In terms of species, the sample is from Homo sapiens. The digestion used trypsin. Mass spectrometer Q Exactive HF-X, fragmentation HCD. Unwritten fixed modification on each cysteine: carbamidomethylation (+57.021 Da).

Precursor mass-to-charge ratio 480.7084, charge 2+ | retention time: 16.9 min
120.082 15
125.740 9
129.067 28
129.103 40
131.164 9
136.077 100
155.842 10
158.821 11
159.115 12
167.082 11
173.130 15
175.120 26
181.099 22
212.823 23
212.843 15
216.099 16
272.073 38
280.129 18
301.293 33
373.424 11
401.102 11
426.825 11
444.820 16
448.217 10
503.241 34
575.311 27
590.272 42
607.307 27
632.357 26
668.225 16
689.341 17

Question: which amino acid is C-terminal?
R, that is, arginine.

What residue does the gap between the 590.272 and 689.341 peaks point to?
With a residue mass of 99.068, valine (V) matches the gap of 99.069.

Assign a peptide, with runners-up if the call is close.
(-17.03)-QCVSPCAR (prob. 0.99)

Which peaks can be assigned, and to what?
y1 at 175.12 | b2 at 272.07 | y4 at 503.24 | y5 at 590.27 | y6 at 689.34